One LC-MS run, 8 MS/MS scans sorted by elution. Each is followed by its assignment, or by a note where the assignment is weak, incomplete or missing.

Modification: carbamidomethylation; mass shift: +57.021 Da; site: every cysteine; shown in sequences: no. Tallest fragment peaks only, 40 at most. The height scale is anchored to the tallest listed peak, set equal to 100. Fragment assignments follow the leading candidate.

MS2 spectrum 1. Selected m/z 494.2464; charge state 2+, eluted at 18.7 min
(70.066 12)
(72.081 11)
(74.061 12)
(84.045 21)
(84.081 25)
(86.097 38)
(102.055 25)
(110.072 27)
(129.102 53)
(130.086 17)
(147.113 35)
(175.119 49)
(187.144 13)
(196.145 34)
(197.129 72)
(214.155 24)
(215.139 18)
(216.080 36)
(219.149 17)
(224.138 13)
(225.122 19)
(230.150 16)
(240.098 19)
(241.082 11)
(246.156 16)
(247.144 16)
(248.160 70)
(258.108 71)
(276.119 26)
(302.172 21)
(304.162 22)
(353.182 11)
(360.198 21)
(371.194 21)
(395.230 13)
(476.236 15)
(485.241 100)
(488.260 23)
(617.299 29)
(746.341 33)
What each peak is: 175.119 is y1 | 246.156 is y2 | 360.198 is y3 | 488.260 is y4 | 617.299 is y5 | 746.341 is y6 | 371.194 is b3 | 224.138 is b2-H2O | 225.122 is b2-NH3 | 353.182 is b3-H2O | 214.155 is a2 | 485.241 is precursor-H2O^2 | 84.045 is immonium E-H2O | 86.097 is immonium L/I | 102.055 is immonium E
Proposed peptide: QLEEQNAR (confidence 0.99)
Protein's organism: Mus musculus; Measured neutral mass: 986.478 Da

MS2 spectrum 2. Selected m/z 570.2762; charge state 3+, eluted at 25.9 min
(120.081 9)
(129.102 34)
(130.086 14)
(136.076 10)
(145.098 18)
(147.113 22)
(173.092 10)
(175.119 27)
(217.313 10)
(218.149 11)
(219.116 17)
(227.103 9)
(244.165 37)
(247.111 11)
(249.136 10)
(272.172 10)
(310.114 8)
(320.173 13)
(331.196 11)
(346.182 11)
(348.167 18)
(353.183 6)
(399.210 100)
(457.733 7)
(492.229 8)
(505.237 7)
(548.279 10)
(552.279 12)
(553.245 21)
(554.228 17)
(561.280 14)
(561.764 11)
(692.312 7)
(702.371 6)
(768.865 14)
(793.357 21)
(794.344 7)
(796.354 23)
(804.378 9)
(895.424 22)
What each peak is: 147.113 is y1 | 331.196 is y3 | 702.371 is y6 | 768.865 is y13^2 | 804.378 is y14^2 | 173.092 is b2 | 129.102 is y1-H2O | 130.086 is y1-NH3 | 145.098 is a2 | 120.081 is immonium F
Proposed peptide: TADSDRDVFNEKPSK (confidence 0.90)
Protein's organism: Mus musculus; Measured neutral mass: 1707.807 Da

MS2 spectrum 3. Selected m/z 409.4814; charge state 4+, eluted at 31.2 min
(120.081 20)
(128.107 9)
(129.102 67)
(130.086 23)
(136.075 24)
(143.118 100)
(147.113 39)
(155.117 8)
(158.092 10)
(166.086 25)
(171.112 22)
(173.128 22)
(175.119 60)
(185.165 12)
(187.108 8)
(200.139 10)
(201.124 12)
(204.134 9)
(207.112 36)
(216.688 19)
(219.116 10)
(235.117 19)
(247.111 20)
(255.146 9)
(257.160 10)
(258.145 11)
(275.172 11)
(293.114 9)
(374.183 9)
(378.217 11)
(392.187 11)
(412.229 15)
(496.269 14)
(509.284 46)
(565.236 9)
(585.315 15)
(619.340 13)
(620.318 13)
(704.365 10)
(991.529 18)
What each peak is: 147.113 is y1 | 275.172 is y2 | 412.229 is y3 | 509.284 is y4 | 255.146 is y4^2 | 991.529 is y9 | 496.269 is y9^2 | 171.112 is b2 | 129.102 is y1-H2O | 130.086 is y1-NH3 | 257.160 is y2-H2O | 258.145 is y2-NH3 | 620.318 is y5-NH3 | 143.118 is a2
Proposed peptide: GLVM[Oxidation]VKPGSIQPHQK (confidence 0.90)
Protein's organism: Mus musculus; Measured neutral mass: 1633.896 Da

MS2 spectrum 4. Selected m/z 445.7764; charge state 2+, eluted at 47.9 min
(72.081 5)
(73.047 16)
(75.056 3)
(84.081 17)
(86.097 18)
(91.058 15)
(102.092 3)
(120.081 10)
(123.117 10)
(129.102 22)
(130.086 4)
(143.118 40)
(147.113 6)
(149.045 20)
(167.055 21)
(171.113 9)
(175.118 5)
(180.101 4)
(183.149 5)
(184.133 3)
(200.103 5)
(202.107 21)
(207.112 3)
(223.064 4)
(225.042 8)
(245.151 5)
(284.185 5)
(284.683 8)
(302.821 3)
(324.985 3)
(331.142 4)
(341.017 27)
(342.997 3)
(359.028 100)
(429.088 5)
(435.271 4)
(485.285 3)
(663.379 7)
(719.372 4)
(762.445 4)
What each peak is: 175.118 is y1 | 435.271 is y3 | 663.379 is y5 | 762.445 is y6 | 72.081 is immonium V | 84.081 is immonium K-NH3 | 86.097 is immonium L/I | 120.081 is immonium F
Proposed peptide: KVLDIFR (confidence 0.90)
Protein's organism: Mus musculus; Measured neutral mass: 889.538 Da

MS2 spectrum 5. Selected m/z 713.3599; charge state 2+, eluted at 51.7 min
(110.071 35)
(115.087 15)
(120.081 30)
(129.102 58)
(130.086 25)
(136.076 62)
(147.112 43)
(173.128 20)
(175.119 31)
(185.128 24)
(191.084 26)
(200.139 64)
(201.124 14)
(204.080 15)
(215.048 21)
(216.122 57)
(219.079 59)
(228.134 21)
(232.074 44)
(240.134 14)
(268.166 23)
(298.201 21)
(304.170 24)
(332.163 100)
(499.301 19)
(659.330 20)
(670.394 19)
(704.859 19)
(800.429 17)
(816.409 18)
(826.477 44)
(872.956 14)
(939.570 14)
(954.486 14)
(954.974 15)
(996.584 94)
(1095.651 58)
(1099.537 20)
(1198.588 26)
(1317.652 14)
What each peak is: 147.112 is y1 | 1198.588 is y9 | 228.134 is b2 | 129.102 is y1-H2O | 130.086 is y1-NH3 | 200.139 is a2 | 704.859 is precursor-NH3^2 | 120.081 is immonium F | 136.076 is immonium Y
Proposed peptide: NIDNFLNRYEK (confidence 0.60); alternatively something else (confidence 0.40)
Measured neutral mass: 1424.705 Da

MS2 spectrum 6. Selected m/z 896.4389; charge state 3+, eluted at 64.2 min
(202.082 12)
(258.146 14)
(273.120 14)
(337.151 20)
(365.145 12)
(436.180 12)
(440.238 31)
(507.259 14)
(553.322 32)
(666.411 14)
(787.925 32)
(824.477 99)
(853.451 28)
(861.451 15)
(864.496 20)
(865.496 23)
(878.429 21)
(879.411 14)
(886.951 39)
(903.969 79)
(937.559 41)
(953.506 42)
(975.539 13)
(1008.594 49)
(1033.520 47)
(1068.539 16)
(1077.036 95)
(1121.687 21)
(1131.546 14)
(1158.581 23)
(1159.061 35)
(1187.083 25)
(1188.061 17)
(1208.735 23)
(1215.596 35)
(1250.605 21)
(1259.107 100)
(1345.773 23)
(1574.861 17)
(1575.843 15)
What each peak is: 440.238 is y4 | 553.322 is y5 | 666.411 is y6 | 824.477 is y8 | 937.559 is y9 | 1008.594 is y10 | 1121.687 is y11 | 1208.735 is y12 | 1345.773 is y13 | 1574.861 is y16 | 787.925 is y16^2 | 853.451 is y17^2 | 903.969 is y18^2 | 953.506 is y19^2 | 1033.520 is y20^2 | 1077.036 is y21^2 | 1158.581 is y22^2 | 1187.083 is y23^2 | 1215.596 is y24^2 | 1259.107 is y25^2 | 258.146 is b3 | 1068.539 is y21-NH3^2 | 1250.605 is y25-NH3^2 | 202.082 is int. SGG | 365.145 is int. SGGY
Proposed peptide: AVSGGYSCVTMGGDHSLAIGTIIGHAR (confidence 0.99)
Protein's organism: Mus musculus; Measured neutral mass: 2686.295 Da

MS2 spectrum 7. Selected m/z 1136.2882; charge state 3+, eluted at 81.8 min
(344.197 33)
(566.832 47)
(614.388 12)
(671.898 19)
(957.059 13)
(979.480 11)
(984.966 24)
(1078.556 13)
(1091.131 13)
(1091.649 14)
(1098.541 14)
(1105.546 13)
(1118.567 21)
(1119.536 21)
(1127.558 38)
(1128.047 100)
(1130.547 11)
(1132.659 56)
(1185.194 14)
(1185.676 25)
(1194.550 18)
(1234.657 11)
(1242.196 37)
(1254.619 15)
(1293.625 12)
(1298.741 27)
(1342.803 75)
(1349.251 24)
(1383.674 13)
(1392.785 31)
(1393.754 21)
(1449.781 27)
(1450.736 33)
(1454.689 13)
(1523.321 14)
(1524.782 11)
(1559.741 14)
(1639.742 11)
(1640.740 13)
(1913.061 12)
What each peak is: 614.388 is y6 | 1132.659 is y11 | 566.832 is y11^2 | 1342.803 is y13 | 671.898 is y13^2 | 1091.131 is y22^2 | 1242.196 is y25^2 | 1298.741 is y26^2 | 1349.251 is y27^2 | 1392.785 is y28^2 | 1449.781 is y29^2 | 1523.321 is y30^2 | 344.197 is b3-H2O
Proposed peptide: LTFFNSTLNTSGLVAQGEALPIPGAHRPGLVTK (confidence 0.90)
Protein's organism: Mus musculus; Measured neutral mass: 3405.843 Da

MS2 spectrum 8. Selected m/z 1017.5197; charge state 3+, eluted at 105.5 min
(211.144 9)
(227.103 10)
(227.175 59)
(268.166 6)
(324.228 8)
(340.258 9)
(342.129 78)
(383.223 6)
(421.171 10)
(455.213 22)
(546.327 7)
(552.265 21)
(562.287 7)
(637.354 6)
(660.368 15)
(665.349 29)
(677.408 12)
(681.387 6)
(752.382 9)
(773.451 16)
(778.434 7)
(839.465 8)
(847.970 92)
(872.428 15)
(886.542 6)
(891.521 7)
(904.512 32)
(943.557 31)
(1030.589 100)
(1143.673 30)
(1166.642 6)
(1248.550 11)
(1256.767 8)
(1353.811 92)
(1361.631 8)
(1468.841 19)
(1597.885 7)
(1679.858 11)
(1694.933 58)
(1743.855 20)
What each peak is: 1248.550 is y12 | 1361.631 is y13 | 1743.855 is y17 | 872.428 is y17^2 | 562.287 is b5 | 1679.858 is y17-CH4SO | 268.166 is b3-H2O
Proposed peptide: LTAFELVYEQIPATLITDSM[Oxidation]AAAAMAHR (confidence 0.40); alternatively LTAFELVYEQIPATLITDSMAAAAM[Oxidation]AHR (confidence 0.20); alternatively something else (confidence 0.40)
Same sequence; the site is what is uncertain.
Measured neutral mass: 3049.537 Da
Looks chimeric with: LLLPEDPLISGLLNSQALK [z=2] - 227.175 is b2 | 340.258 is b3 | 546.327 is y5 | 660.368 is y6 | 681.387 is b6 | 773.451 is y7 | 778.434 is b7 | 886.542 is y8 | 891.521 is b8 | 943.557 is y9 | 1030.589 is y10 | 1143.673 is y11 | 1353.811 is y13 | 1468.841 is y14 | 1597.885 is y15 | 1694.933 is y16

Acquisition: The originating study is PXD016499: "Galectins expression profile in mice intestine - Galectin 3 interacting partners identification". The sample comes from Mus musculus. Recorded for this sample: strain: C57BL/6; material: jejunum enterocytes. Enzyme: trypsin. Fragmentation method: HCD.